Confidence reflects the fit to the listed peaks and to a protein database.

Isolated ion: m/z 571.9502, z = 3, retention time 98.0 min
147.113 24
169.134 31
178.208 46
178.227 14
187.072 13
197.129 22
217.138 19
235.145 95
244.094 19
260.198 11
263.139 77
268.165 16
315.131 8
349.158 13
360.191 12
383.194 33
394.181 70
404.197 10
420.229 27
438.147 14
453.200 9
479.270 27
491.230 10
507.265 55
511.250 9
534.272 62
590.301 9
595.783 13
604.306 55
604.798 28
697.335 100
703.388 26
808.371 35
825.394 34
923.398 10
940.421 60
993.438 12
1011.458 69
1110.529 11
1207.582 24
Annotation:
y1: 147.11
int PV-CO: 169.13
int AD: 187.07
int PV: 197.13
a2: 235.15
int DQ: 244.09
y2: 260.20
b2: 263.14
int PVA: 268.17
int ADQ: 315.13
int PVAD: 383.19
b3: 394.18
y3: 420.23
int YNC[+57.0215]: 438.15
a4: 479.27
b4: 507.27
int PVADQ: 511.25
y4: 534.27
y10-NH3²⁺: 595.78
y5: 697.34
b6: 703.39
y6-NH3: 808.37
y6: 825.39
y7-NH3: 923.40
y7: 940.42
y8: 1011.46
y9: 1110.53
y10: 1207.58
Call: YVMLPVADQYNC[+57.0215]IK
P(correct): 0.99
Monoisotopic mass: 1712.8266 Da; Matched intensity: 81%; Residues the ladder does not order: Y1-V2

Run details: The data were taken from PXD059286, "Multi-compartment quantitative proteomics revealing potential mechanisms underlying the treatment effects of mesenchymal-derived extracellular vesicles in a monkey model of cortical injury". Source species: Macaca mulatta. Aged female rhesus monkeys received a cortical injury to the hand area of primary motor cortex and were given intravenous vehicle (PBS) or mesenchymal stromal cell-derived extracellular vesicles; brain tissue, CSF and plasma proteomes were profiled over time. These runs are depleted plasma collected 14 days after injury, before the second infusion, from six monkeys. The peptides come from proteins digested with trypsin. Instrument and fragmentation method: Orbitrap Fusion Lumos, HCD.